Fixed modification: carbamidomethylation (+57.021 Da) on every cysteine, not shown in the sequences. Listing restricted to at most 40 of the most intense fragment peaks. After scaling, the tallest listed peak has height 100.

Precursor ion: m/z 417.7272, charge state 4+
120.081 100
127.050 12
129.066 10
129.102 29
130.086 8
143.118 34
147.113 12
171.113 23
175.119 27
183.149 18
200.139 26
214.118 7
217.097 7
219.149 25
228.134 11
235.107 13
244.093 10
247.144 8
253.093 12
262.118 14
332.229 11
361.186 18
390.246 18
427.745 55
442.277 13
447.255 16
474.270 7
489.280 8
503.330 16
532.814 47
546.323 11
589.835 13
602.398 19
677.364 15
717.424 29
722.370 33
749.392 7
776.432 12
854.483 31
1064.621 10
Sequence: VAGDFNPIHDVISKR
Confidence: high, 99%
PTMs: none
Theoretical neutral mass: 1666.8791 Da
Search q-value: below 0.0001
Source protein: DUF3581 domain-containing protein (VSAL_I1766, B6EN40)
Organism: Aliivibrio salmonicida
Observed mass: 1666.880 Da
Assigned peaks:
- 120.081: Imm-F
- 129.066: int(AG)
- 143.118: a2
- 171.113: b2
- 175.119: y1
- 200.139: a3
- 228.134: b3
- 244.093: int(AGD)
- 253.093: int(HD)
- 262.118: int(FN)
- 390.246: y3
- 427.745: y7 2+
- 503.330: y4
- 532.814: y9 2+
- 589.835: y10 2+
- 602.398: y5
- 717.424: y6
- 749.392: y13 2+
- 854.483: y7
- 1064.621: y9
Likely co-fragmented peptide: FVNIVMVDGKK (3+, m/z 417.24): y1 147.113, b2 247.144, y3 332.229, b3 361.186, y4 447.255, b4 474.270, y5 546.323, y6 677.364, y7 776.432

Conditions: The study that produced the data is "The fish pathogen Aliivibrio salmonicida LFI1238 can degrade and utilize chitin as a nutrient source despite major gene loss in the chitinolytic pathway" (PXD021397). Sampled organism(s): Aliivibrio salmonicida LFI1238. Recorded for this sample: strain: LFI1238; medium: minimal medium with 1% beta-chitin as sole carbon source; time: mid-exponential phase. The peptides result from digestion with trypsin. MS2 spectra: HCD, acquired on Q Exactive.